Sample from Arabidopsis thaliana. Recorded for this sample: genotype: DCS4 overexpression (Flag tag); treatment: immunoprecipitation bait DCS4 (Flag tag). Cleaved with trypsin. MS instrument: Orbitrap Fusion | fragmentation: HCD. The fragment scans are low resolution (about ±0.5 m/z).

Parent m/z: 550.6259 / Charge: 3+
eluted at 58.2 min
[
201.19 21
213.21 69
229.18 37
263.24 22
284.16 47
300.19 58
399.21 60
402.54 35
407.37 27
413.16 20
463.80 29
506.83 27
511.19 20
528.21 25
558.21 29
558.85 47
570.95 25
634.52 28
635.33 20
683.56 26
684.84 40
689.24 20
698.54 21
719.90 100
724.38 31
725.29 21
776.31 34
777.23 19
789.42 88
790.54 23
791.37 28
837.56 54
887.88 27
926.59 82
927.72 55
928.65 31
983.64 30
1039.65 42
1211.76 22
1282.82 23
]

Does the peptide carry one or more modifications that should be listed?
None.

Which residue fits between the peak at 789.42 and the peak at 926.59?
That is a gap of 137.17, so it matches histidine (H) (residue mass 137.06).

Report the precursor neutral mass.
The value is 1648.856 Da, the product of (m/z − 1.00728) and 3.

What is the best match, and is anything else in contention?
{"VLAVEVLHGFATEGAH": "99%"}

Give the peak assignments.
| m/z | ion |
|---|---|
| 213.21 | b2 |
| 284.16 | y3 or b3 |
| 413.16 | y4 |
| 463.80 | y9++ |
| 634.52 | y12++ |
| 724.38 | b7 |
| 776.31 | y15++ |
| 789.42 | y8 |
| 790.54 | y8 isotope |
| 926.59 | y9 |
| 927.72 | y9 isotope |
| 1039.65 | y10 |